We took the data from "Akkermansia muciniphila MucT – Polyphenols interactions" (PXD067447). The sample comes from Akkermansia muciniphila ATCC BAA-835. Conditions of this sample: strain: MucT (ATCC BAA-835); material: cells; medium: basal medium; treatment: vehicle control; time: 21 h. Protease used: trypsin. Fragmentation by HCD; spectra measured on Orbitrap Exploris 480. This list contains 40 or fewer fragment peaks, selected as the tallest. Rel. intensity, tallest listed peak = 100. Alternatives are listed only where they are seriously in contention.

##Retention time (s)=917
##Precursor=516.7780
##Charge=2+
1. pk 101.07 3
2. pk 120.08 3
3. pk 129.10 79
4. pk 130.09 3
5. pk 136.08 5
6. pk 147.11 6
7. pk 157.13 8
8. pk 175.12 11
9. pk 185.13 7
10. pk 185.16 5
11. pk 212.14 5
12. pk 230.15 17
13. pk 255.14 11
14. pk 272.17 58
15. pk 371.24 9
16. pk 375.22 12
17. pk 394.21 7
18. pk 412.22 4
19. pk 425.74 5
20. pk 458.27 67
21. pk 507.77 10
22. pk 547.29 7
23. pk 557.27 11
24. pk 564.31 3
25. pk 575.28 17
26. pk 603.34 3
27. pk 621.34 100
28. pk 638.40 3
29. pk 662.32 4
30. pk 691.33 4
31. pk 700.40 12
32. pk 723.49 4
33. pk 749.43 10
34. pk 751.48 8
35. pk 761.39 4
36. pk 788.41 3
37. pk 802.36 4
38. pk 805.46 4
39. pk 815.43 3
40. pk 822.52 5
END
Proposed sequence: [-17.0265]-QATKYSVPR - confident, 99%
Modifications: cyclisation to pyroglutamate on the N-terminus | Elemental formula: C46H73N13O14 | Calculated mass: 1031.5400 Da | Error: +1.4 ppm | Backbone bonds with an ion: 7 of 8 | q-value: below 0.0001 | From protein: Elongation factor G (fusA, B2UMU2) | Protein positions: 143-151 | Observed mass: 1031.541 Da | Residues whose order the peaks leave open: Q1-A2
Fragment matches:
ion	m/z
immonium Q	101.07
immonium Y	136.08
y1	175.12
internal TK-H2O	212.14
internal TK	230.15
y2-NH3	255.14
y2	272.17
y3	371.24
y6²⁺	375.22
b4-H2O	394.21
b4	412.22
y7²⁺	425.74
y4	458.27
parent-H2O²⁺	507.77
a5	547.29
b5-H2O	557.27
b5	575.28
y5	621.34
b6	662.32
y6	749.43
b7	761.39